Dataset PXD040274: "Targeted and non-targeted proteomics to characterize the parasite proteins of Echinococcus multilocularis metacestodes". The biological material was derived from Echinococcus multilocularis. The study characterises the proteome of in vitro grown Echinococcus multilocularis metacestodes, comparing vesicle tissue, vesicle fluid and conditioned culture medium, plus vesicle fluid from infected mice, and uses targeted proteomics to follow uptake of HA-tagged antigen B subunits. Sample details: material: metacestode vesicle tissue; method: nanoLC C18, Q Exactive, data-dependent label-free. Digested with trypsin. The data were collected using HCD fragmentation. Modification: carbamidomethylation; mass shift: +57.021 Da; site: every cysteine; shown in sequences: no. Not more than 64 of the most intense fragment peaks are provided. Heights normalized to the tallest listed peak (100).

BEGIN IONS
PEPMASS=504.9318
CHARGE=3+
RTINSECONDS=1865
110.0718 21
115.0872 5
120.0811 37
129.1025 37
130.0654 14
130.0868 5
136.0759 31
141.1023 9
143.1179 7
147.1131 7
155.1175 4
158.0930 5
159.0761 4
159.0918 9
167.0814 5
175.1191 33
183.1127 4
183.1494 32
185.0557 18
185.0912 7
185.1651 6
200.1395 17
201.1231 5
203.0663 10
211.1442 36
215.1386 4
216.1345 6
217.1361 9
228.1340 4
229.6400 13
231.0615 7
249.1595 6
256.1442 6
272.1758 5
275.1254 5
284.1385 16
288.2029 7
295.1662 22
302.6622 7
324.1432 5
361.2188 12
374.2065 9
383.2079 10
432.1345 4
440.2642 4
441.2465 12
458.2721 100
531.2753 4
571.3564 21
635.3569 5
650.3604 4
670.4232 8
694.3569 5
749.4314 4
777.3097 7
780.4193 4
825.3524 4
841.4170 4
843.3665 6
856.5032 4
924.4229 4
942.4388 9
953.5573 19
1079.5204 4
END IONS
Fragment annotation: {"175.1191": "y1", "361.2188": "y3", "458.2721": "y4", "229.6400": "y4^2+", "571.3564": "y5", "670.4232": "y6", "856.5032": "y7", "953.5573": "y8", "231.0615": "b2", "432.1345": "b4", "843.3665": "b7", "942.4388": "b8", "158.0930": "y1-NH3", "440.2642": "y4-H2O", "441.2465": "y4-NH3", "825.3524": "b7-H2O", "924.4229": "b8-H2O", "203.0663": "a2", "383.2079": "internal PWV", "159.0918": "imm W"}
Top hit: DDNSKPWVLPSVR
Conf.: 99%
Mods: none; Monoisotopic mass: 1511.7732 Da; Precursor error: +0.2 ppm; Matched intensity: 39%; Bonds covered: 9 of 12; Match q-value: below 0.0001; From protein: Aspartate aminotransferase, mitochondrial (EmuJ_001134100, A0A068YN78); Position in protein: 59-71; Species: Echinococcus multilocularis; Measured neutral mass: 1511.774 Da; Order taken from the database: N3-S4, S11-V12